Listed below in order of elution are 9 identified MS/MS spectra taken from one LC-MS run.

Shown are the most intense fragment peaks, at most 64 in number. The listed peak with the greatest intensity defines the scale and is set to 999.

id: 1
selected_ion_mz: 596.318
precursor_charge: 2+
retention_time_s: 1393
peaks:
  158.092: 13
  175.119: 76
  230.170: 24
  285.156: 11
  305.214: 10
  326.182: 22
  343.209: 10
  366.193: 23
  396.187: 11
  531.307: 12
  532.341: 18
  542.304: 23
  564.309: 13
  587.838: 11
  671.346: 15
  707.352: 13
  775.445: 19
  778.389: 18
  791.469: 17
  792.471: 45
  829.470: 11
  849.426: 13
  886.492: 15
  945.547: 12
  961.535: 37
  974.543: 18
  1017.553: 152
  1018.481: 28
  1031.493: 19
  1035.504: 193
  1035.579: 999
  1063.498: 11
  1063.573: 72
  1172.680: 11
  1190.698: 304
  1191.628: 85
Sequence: (tmtpro)-SEEGAAPAR
Confidence: probable
Competing matches: -
Fragment annotation:
mz,ion
1191.628,p
175.119,y1
542.304,y6
326.182,y3-NH3
778.389,b5
671.346,y7
158.092,y1-NH3
849.426,b6
707.352,b4
305.214,whole tag
343.209,y3

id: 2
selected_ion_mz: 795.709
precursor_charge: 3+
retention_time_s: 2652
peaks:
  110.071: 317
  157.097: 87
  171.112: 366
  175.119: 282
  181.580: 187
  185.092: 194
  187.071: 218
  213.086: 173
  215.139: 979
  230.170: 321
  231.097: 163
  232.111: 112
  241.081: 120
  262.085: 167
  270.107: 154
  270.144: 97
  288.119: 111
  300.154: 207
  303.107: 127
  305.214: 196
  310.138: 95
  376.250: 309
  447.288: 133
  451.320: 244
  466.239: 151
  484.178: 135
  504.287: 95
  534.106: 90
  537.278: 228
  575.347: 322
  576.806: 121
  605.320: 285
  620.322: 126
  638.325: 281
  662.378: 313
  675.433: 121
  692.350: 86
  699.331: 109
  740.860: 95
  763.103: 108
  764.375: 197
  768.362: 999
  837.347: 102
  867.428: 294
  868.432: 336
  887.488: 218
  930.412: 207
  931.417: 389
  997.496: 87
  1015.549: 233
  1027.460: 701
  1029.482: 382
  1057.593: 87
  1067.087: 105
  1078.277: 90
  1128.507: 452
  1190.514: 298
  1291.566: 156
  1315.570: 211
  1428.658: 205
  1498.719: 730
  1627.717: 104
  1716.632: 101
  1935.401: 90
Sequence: (tmtpro)-AAQSPQQHSSGDPTEEESPV
Confidence: secure
Competing matches: -
Fragment annotation:
mz,ion
215.139,y2
1498.719,b12
575.347,b3
110.071,Imm-H
662.378,b4
376.250,b1
1015.549,b7
887.488,b6
305.214,whole tag
270.107,internal GDP
447.288,b2
620.322,b9(2+)
576.806,b8(2+)
740.860,b12-H2O(2+)
692.350,b11(2+)

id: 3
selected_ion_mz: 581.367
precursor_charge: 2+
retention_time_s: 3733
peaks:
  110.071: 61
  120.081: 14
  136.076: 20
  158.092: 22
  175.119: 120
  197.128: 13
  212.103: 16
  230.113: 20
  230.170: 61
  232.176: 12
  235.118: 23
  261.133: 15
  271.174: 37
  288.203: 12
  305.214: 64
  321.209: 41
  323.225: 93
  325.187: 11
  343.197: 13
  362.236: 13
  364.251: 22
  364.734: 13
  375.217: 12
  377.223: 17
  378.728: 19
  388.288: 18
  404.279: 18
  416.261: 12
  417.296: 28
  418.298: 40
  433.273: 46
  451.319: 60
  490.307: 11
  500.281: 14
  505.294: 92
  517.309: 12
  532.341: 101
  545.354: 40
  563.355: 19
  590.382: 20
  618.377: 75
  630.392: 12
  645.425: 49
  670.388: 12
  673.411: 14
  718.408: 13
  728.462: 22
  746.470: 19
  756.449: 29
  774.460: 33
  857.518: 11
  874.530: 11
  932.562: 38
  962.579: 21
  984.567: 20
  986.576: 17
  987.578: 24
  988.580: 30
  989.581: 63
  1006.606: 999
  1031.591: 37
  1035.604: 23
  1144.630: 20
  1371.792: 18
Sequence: (tmtpro)-GAVITQIR
Confidence: secure
Competing matches: -
Fragment annotation:
mz,ion
175.119,y1
532.341,b3
305.214,whole tag
645.425,b4
433.273,b2
271.174,y2-NH3
158.092,y1-NH3
728.462,b5-H2O
746.470,b5
500.281,y4-NH3
362.236,b1
288.203,y2
517.309,y4
416.261,y3
630.392,y5
874.530,b6

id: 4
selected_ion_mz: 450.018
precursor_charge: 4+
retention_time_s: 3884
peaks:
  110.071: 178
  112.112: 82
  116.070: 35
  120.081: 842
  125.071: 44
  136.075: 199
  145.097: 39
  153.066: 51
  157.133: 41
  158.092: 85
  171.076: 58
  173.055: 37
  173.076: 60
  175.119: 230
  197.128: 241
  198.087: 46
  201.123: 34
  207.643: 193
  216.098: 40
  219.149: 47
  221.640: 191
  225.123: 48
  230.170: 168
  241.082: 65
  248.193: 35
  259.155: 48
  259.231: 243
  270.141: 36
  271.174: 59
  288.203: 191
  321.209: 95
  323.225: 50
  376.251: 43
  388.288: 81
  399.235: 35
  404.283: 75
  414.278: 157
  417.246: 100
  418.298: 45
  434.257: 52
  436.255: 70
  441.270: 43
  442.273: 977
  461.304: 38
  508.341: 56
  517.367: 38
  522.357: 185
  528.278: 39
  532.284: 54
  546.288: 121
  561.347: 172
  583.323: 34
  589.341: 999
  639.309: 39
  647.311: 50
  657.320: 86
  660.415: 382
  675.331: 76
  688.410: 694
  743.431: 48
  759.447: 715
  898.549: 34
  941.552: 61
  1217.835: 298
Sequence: (tmtpro)-HFVALSTNTAK(tmtpro)
Confidence: probable
Competing matches: -
Fragment annotation:
mz,ion
589.341,b2
442.273,b1
120.081,Imm-F
759.447,b4
688.410,b3
660.415,a3
221.640,b1(2+)
522.357,y2
110.071,Imm-H
561.347,a2
414.278,a1
941.552,b6-H2O
198.087,internal TN-H2O
216.098,internal TN
201.123,internal LS

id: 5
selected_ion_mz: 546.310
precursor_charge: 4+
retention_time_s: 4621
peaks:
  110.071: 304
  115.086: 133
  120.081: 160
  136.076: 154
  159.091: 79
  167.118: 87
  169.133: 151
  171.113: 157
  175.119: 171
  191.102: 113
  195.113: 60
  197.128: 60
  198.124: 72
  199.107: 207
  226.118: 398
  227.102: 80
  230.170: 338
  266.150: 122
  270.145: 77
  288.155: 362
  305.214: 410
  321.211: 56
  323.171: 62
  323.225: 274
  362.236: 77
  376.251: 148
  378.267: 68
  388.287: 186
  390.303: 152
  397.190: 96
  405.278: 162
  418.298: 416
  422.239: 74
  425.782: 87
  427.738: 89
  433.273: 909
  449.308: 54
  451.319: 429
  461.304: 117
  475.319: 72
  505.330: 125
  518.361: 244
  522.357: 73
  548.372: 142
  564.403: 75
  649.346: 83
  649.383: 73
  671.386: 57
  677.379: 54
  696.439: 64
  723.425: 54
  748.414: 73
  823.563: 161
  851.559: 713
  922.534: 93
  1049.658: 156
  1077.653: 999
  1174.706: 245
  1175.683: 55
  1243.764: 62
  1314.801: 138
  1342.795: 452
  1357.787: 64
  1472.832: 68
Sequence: (tmtpro)-GGK(tmtpro)PEPPAMPQPVPTA
Confidence: probable
Competing matches: -
Fragment annotation:
mz,ion
1077.653,b5
851.559,b3
1342.795,b8
305.214,whole tag
288.155,y3
1174.706,b6
823.563,a3
1049.658,a5
1314.801,a8
266.150,internal PPA
191.102,y2
397.190,internal PPAM
362.236,b1
270.145,y3-H2O
422.239,internal PQPV
323.171,internal PQP

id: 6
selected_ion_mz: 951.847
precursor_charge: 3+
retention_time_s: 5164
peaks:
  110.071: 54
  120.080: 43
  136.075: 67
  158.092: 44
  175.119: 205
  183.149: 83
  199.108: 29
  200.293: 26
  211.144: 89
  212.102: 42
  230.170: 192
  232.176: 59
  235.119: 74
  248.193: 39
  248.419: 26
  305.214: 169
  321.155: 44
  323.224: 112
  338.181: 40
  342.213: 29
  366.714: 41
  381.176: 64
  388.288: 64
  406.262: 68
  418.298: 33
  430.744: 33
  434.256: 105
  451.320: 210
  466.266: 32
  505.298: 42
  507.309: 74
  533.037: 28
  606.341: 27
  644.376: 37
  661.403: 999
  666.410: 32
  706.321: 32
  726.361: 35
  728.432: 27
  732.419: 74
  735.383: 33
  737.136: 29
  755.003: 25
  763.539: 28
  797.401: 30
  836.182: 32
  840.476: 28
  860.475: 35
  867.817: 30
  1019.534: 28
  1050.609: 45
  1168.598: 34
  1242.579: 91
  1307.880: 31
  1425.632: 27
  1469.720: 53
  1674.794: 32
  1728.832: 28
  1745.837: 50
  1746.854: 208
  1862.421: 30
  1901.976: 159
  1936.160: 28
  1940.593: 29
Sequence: (tmtpro)-TTPGAQVSNLGMENVPLSSTNK(tmtpro)
Confidence: probable
Competing matches: -
Fragment annotation:
mz,ion
451.320,y1
305.214,whole tag
507.309,b2
732.419,b5
406.262,b1
1050.609,y7
860.475,b6
666.410,y3
840.476,y5

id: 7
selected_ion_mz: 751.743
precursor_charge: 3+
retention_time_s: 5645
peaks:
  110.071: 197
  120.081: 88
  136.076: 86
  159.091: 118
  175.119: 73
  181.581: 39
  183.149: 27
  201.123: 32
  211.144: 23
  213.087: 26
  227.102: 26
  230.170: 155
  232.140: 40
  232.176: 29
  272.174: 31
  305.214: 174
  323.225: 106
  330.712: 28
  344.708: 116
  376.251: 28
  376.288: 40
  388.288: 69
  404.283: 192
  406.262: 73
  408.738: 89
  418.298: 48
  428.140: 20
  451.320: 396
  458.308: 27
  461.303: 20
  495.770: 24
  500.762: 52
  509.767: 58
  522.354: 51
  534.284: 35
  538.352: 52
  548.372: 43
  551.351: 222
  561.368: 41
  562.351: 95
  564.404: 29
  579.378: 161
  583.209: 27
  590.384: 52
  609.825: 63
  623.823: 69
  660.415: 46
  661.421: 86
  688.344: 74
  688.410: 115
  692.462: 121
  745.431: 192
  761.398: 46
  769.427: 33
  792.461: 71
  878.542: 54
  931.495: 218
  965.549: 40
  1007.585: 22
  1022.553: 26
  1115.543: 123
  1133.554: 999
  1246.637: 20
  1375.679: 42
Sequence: (tmtpro)-VFHGADSDIEWLQK(tmtpro)
Confidence: secure
Competing matches: -
Fragment annotation:
mz,ion
1133.554,b8
451.320,y1
551.351,b2
931.495,b6
110.071,Imm-H
745.431,b4
404.283,b1
305.214,whole tag
579.378,y2
1115.543,b8-H2O
692.462,y3
159.091,Imm-W
344.708,b3(2+)
688.410,b3
562.351,y2-NH3
408.738,b5(2+)
120.081,Imm-F
688.344,b10(2+)
623.823,b9(2+)
509.767,b7(2+)
878.542,y4
500.762,b7-H2O(2+)
660.415,a3
1375.679,b10
561.368,y2-H2O
376.288,a1
1007.585,y5
1246.637,b9

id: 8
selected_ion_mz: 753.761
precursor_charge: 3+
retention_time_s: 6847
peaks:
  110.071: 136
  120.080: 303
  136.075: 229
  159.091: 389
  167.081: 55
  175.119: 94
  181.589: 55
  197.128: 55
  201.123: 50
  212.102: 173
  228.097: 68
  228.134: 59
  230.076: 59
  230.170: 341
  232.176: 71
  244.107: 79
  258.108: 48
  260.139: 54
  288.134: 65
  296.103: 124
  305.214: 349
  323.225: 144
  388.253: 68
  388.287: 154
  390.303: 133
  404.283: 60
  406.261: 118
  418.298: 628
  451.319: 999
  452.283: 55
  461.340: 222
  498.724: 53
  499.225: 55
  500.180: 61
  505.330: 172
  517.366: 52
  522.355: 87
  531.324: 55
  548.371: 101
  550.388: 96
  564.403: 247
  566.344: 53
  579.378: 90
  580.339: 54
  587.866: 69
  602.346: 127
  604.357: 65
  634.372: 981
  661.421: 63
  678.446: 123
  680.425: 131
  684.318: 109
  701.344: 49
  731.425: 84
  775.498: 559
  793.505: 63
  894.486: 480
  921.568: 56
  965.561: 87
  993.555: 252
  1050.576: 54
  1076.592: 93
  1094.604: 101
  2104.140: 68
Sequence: (tmtpro)-TVEPYVTWGFPNLK(tmtpro)
Confidence: secure
Competing matches: -
Fragment annotation:
mz,ion
451.319,y1
634.372,b3
775.498,y4
894.486,b5
159.091,Imm-W
305.214,whole tag
120.080,Imm-F
993.555,b6
564.403,y2
136.075,Imm-Y
212.102,internal PN
505.330,b2
678.446,y3
406.261,b1
1094.604,b7
1076.592,b7-H2O
965.561,a6
731.425,b4
244.107,internal WG
388.253,y4(2+)
288.134,internal TW
661.421,y3-NH3
228.134,internal NL
260.139,internal TW-CO
201.123,internal VT

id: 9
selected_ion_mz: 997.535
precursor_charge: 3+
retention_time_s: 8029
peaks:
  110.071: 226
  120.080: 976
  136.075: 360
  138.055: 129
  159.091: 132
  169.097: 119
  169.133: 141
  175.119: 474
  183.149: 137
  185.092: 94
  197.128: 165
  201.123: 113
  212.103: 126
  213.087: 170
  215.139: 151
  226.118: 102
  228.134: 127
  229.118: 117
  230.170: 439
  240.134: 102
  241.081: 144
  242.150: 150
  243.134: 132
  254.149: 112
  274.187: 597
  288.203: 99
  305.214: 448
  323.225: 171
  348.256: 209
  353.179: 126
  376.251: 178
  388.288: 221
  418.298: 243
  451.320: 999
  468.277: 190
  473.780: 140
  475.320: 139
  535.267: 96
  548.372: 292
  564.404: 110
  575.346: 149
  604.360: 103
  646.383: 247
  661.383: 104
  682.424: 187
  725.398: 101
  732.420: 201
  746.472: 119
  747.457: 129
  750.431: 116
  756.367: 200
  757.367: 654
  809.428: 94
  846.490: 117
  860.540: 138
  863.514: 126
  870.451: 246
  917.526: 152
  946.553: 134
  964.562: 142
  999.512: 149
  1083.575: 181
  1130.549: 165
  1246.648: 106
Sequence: (tmtpro)-AELLDAFSEGFELFEELPTPK(tmtpro)
Confidence: probable
Competing matches: -
Fragment annotation:
mz,ion
451.320,y1
120.080,Imm-F
305.214,whole tag
548.372,y2
348.256,a1
376.251,b1
917.526,b6
746.472,y4
846.490,b5

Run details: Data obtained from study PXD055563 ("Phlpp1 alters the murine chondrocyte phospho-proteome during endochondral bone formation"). Material from Mus musculus was analysed. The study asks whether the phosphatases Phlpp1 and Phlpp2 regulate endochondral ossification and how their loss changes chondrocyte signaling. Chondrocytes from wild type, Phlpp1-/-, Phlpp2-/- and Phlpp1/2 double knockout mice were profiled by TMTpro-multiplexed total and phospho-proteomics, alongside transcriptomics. Protein cleavage by trypsin. Run on Orbitrap Fusion Lumos.